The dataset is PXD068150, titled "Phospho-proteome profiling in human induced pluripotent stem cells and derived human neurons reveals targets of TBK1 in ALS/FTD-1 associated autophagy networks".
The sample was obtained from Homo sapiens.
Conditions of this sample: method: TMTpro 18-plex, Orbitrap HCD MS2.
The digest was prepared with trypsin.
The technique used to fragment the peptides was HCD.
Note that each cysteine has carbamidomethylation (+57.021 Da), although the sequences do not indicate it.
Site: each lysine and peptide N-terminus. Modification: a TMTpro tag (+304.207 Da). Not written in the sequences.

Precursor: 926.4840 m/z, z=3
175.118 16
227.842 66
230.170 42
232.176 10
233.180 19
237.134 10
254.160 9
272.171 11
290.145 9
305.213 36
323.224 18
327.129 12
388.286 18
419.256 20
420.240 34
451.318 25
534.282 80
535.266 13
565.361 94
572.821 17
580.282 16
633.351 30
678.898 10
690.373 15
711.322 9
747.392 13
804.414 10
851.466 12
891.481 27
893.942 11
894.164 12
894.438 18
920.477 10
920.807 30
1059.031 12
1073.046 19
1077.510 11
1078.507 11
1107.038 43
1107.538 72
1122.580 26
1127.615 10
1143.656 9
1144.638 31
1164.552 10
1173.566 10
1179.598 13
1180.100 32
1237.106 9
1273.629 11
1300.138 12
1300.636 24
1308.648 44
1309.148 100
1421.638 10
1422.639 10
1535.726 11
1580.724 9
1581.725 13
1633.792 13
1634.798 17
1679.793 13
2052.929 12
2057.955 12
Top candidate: NDVGGGGSESQELVPRPGGN[+0.9840]NK - 0.98
Modifications: deamidation on N20; Molecular formula: C103[13C]14H191N31[15N]4O42; Calculated mass: 2776.4237 Da; Cleavages seen: 12 of 21; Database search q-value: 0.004; Taxon: Homo sapiens; Neutral mass: 2776.430 Da; Order not shown by the fragments: G7-E9, S10-E12, L13-V14, P15-R16, P17-N20
Peak labels: 254.160 int PR, 305.213 cleaved tag, 327.129 int PGGN[+0.9840], 419.256 b1, 451.318 y1, 534.282 b2, 565.361 y2, 572.821 y8++, 580.282 int PRPGGN[+0.9840], 633.351 b3, 678.898 y10++, 690.373 b4, 747.392 b5, 804.414 b6, 891.481 y6, 920.477 prec-H2O+++, 920.807 prec-NH3+++, 1073.046 y19++, 1077.510 b9, 1078.507 b9 13C, 1107.038 b20++, 1107.538 b20++ 13C, 1122.580 y20++, 1127.615 y8-NH3, 1144.638 y8, 1180.100 y21++, 1421.638 b12, 1422.639 b12 13C, 1633.792 b14, 1634.798 b14 13C